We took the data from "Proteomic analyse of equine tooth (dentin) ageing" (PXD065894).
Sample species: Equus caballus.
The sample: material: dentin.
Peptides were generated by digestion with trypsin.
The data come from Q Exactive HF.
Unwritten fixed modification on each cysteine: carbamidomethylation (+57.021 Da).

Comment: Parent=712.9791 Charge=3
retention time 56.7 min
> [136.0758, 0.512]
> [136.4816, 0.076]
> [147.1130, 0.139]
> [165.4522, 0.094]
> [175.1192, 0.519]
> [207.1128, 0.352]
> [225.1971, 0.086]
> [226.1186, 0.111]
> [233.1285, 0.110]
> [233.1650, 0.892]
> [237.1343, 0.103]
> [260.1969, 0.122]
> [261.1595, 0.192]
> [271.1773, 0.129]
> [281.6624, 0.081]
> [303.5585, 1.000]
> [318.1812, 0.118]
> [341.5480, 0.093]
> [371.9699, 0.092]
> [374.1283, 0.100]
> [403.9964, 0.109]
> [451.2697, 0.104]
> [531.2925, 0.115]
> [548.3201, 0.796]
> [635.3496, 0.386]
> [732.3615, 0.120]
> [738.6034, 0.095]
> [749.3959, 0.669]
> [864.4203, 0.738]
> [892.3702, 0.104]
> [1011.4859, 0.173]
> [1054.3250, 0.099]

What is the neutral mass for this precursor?
It comes to 2135.915 Da, via (m/z − 1.00728) × 3.

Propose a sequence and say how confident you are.
FLGSNDEEM[+15.9949]SFDNSPYIR, probability 99%

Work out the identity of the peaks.
a(2) 233.1650, y(4) 548.3201, y(7) 864.4203, y(6) 749.3959, y(1) 175.1192, immonium Y 136.0758, y(5) 635.3496, b(2) 261.1595, y(8) 1011.4859, y(2)-NH3 271.1773, y(6)-NH3 732.3615, b(3) 318.1812, y(4)-NH3 531.2925, b(8) 892.3702, y(3) 451.2697, int. GSND 374.1283

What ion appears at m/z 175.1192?
The peak at m/z 175.1192 is assigned to y(1), which represents the last residue (R), charge 1+.

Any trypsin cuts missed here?
None were missed.

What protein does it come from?
Collagen type V alpha 1 chain (COL5A1, A0A5F5PRZ7), residues 1771 to 1788.